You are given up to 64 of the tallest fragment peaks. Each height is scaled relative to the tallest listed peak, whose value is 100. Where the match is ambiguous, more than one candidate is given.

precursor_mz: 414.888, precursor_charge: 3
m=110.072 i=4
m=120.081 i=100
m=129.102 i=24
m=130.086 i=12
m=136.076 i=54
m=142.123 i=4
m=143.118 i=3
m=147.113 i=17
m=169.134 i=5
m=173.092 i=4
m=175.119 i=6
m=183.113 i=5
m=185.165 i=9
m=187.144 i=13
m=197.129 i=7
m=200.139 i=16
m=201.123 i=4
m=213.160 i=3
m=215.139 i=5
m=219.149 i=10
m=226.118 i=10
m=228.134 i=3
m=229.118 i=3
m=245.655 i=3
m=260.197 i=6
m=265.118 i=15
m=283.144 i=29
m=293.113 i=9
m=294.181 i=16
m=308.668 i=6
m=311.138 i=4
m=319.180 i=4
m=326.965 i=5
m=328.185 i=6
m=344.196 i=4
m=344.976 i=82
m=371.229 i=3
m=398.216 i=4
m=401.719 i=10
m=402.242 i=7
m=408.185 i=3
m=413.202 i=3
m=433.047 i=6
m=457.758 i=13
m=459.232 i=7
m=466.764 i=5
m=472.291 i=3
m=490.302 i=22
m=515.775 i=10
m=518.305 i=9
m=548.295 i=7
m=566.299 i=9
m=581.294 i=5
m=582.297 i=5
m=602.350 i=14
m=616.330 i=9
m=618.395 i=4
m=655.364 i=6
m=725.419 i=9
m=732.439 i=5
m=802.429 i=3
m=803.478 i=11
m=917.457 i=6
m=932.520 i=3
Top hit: FYEANKPVFK, probability 99%
Precursor neutral mass: 1241.642 Da
Residues whose order the peaks leave open: none
What each peak is:
m=110.072 i=4 unassigned
m=120.081 i=100 imm(F)
m=129.102 i=24 y(1)-H2O
m=130.086 i=12 y(1)-NH3
m=136.076 i=54 imm(Y)
m=142.123 i=4 unassigned
m=143.118 i=3 unassigned
m=147.113 i=17 y(1)
m=169.134 i=5 unassigned
m=173.092 i=4 unassigned
m=175.119 i=6 unassigned
m=183.113 i=5 unassigned
m=185.165 i=9 unassigned
m=187.144 i=13 unassigned
m=197.129 i=7 y(3)²⁺
m=200.139 i=16 unassigned
m=201.123 i=4 unassigned
m=213.160 i=3 unassigned
m=215.139 i=5 unassigned
m=219.149 i=10 unassigned
m=226.118 i=10 unassigned
m=228.134 i=3 unassigned
m=229.118 i=3 unassigned
m=245.655 i=3 y(4)²⁺
m=260.197 i=6 unassigned
m=265.118 i=15 internal-YE-CO
m=283.144 i=29 a(2)
m=293.113 i=9 internal-YE
m=294.181 i=16 y(2)
m=308.668 i=6 unassigned
m=311.138 i=4 b(2)
m=319.180 i=4 unassigned
m=326.965 i=5 unassigned
m=328.185 i=6 unassigned
m=344.196 i=4 internal-PVF
m=344.976 i=82 unassigned
m=371.229 i=3 unassigned
m=398.216 i=4 unassigned
m=401.719 i=10 unassigned
m=402.242 i=7 y(7)²⁺
m=408.185 i=3 unassigned
m=413.202 i=3 unassigned
m=433.047 i=6 unassigned
m=457.758 i=13 y(8)-H2O²⁺
m=459.232 i=7 unassigned
m=466.764 i=5 y(8)²⁺
m=472.291 i=3 y(4)-H2O
m=490.302 i=22 y(4)
m=515.775 i=10 unassigned
m=518.305 i=9 unassigned
m=548.295 i=7 y(9)²⁺
m=566.299 i=9 unassigned
m=581.294 i=5 unassigned
m=582.297 i=5 unassigned
m=602.350 i=14 unassigned
m=616.330 i=9 unassigned
m=618.395 i=4 y(5)
m=655.364 i=6 unassigned
m=725.419 i=9 unassigned
m=732.439 i=5 y(6)
m=802.429 i=3 unassigned
m=803.478 i=11 y(7)
m=917.457 i=6 unassigned
m=932.520 i=3 y(8)
Likely also present: LTLDFHTNKR, charge 3, m/z 415.56; its peaks: 175.12 -> y(1); 215.14 -> b(2); 518.31 -> y(4); 655.36 -> y(5); 802.43 -> y(6); 917.46 -> y(7)

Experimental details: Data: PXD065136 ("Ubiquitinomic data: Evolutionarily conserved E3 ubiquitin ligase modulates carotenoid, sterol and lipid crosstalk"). The material is from Phaffia rhodozyma. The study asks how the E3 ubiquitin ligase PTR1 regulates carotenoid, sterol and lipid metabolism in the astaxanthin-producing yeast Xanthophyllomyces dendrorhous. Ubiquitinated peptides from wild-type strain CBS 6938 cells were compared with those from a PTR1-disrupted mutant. Recorded for this sample: strain: CBS 6938; material: cells; time: 12 h culture; extract: K-ε-GG ubiquitin remnant peptide enrichment. Proteins were proteolysed with trypsin. Spectra from Q Exactive HF-X, fragmentation method HCD.